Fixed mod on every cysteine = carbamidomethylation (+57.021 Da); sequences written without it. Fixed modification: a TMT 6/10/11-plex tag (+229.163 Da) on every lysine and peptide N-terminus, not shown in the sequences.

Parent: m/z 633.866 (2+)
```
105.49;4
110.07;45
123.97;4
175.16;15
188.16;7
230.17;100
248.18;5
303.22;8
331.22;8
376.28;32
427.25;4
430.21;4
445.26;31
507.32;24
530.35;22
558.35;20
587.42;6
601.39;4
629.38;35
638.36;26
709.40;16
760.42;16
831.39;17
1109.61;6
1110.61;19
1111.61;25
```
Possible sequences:
  TNLAMMK, confident
Chemical formula: C49[13C]8H101N11[15N]2O14S2; Calculated monoisotopic mass: 1265.7241 Da; Matched intensity: 70%; Bond coverage: 6 of 6; Source protein: phosphoenolpyruvate carboxykinase (GTP) (pck2, Q6P3H6); Position in protein: 301-307; Organism: Danio rerio
Annotation: whole tag = 230.17, b4 = 629.38, y1 = 376.28, b2 = 445.26, y3 = 638.36, y2 = 507.32, a3 = 530.35, b3 = 558.35, b5 = 760.42, y4 = 709.40, a1 = 303.22, b1 = 331.22, b2-H2O = 427.25, a4 = 601.39, int. NLAM = 430.21

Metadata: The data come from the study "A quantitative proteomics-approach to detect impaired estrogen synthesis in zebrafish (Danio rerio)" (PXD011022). Material from Danio rerio was analysed. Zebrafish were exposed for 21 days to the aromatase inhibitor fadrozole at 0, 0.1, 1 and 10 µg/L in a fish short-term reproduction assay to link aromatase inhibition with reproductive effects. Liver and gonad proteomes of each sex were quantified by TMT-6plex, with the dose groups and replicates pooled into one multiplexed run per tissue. The sample: material: liver; time: 21 days exposure. Digest: trypsin. The peptides were measured on Q Exactive.